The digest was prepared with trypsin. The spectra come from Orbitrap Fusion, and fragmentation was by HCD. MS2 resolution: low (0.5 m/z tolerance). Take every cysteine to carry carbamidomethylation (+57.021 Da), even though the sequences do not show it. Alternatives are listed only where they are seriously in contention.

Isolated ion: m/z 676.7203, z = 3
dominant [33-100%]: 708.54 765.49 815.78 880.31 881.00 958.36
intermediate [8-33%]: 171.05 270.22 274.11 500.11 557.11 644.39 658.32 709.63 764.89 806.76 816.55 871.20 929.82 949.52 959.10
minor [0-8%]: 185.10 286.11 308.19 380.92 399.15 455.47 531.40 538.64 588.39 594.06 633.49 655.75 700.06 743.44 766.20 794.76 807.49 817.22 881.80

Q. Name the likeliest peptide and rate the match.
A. LGVETLTTTNRVVIAGEVR, 0.99

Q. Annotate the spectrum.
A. 171.05 = b2, 270.22 = b3, 274.11 = y2, 399.15 = b4, 500.11 = b5 or y9++, 531.40 = y5, 557.11 = y10++, 594.06 = b11++, 644.39 = y6, 658.32 = y12++, 708.54 = y13++, 743.44 = y7, 764.89 = y14++, 806.76 = y15-H2O++ or y15-NH3++, 815.78 = y15++, 871.20 = y16-H2O++, 880.31 = y16++, 929.82 = y17++, 949.52 = y18-NH3++ or y18-H2O++, 958.36 = y18++

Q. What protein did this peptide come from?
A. S-adenosylmethionine synthase (metK, A9W731), residues 42 to 60.